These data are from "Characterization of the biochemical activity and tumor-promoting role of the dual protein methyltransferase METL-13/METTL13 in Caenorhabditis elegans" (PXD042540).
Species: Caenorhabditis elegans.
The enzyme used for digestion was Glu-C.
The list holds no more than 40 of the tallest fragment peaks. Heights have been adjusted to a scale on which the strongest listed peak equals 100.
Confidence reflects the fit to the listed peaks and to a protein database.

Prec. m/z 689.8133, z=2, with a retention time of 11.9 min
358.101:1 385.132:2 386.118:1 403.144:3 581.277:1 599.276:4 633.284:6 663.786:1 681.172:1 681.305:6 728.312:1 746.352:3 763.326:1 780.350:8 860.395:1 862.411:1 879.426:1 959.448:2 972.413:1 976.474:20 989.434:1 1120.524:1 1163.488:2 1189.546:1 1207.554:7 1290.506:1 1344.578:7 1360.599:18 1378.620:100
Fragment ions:
m/z 633.284: y5
m/z 780.350: y6 +F
m/z 879.426: y7 +V
m/z 976.474: y8 +P
m/z 1120.524: y10 +GS
m/z 1207.554: y11 +S
m/z 599.276: b7
m/z 746.352: b8 +F
m/z 860.395: b9 +N
m/z 989.434: b10 +E
m/z 763.326: y6-17
m/z 862.411: y7-17
m/z 959.448: y8-17
m/z 1189.546: y11-18
m/z 581.277: b7-18
m/z 972.413: b10-17
m/z 681.305: p-17^2+
m/z 1378.620: p
Proposed sequence: GNSGSPVFNEKNE - 0.99
Modifications: none; Error: -2.9 ppm; Matched intensity: 81%; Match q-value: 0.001; Organism: Staphylococcus aureus; Measured neutral mass: 1377.612 Da; Peptide ends: one end was not made by the enzyme; Order taken from the database: G1-N2, G4-S5, K11-E13